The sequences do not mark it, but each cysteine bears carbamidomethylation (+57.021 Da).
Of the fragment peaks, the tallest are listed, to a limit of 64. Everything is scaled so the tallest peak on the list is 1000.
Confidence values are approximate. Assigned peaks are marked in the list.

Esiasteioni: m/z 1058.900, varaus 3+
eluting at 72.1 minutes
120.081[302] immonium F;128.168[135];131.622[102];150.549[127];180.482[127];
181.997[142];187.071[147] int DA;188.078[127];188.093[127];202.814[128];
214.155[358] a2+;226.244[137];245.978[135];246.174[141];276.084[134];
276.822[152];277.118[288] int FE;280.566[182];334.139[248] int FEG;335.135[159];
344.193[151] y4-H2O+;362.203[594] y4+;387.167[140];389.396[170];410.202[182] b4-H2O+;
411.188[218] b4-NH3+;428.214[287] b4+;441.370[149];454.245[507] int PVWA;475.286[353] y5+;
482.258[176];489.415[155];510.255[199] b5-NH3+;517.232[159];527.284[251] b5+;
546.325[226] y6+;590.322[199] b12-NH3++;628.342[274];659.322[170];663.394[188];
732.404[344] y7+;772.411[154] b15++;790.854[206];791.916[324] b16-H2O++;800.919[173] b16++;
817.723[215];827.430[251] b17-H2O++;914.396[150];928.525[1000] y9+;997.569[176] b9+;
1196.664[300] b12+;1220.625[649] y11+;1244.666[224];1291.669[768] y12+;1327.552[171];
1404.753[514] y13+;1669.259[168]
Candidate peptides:
1. QIDAVLKTQGAAAFEGAVIAYEPVWAIGTGK (0.90)
Theoretical neutral mass: 3173.6761 Da; Explained intensity: 66%; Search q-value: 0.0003; Protein: Triosephosphate isomerase (tpiA, P0A860); Precursor neutral mass: 3173.678 Da

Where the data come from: The sample under study is from Escherichia coli. The study develops a neural network (xiRT) to predict chromatographic retention times of crosslinked peptides and uses them to rescore crosslink identifications. Data come from a DSS-crosslinked E. coli lysate separated by SEC, SCX, hSAX and reversed-phase chromatography, and from a crosslinked Fanconi anaemia monoubiquitin ligase complex separated by SCX and reversed phase. Experimental condition: material: Fanconi anaemia monoubiquitin ligase complex; extract: SCX fractionation; fraction: SCX 25 to 28. Digested with trypsin. The experiment used Q Exactive as its mass spectrometer.